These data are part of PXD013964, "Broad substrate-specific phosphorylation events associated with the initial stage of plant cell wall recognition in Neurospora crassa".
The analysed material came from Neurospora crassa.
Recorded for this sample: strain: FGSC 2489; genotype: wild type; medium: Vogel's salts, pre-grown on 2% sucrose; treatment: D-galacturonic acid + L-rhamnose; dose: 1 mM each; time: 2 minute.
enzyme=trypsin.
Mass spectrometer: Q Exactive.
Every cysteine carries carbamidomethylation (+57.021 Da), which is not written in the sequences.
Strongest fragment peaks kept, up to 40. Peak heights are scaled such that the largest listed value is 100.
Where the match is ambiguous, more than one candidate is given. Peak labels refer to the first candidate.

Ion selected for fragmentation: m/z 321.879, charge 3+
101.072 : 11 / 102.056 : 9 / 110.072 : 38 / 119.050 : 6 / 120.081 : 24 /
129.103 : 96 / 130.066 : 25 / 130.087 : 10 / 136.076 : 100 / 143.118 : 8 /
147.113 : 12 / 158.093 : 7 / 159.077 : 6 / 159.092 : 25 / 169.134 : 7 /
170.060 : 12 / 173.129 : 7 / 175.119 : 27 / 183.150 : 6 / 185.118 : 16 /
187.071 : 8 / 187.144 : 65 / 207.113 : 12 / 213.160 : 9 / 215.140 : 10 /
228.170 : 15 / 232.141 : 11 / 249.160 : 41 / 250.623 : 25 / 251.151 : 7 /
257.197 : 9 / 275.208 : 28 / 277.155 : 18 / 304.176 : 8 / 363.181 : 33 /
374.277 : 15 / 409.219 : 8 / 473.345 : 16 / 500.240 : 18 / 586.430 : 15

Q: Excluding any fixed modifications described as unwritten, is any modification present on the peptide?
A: No, nothing to report.

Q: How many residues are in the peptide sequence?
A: Its length is 8 residues.

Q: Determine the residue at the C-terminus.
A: Lysine (K).

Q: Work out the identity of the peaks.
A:
ion	m/z
y1	147.11
y2	275.21
y3	374.28
y4	473.35
y5	586.43
b2	215.14
y1-H2O	129.10
y1-NH3	130.09
y2-H2O	257.20
a2	187.14
immonium Y	136.08

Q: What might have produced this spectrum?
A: TLYLVVKK
Reliability: very high, 99%

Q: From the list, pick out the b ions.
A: b2.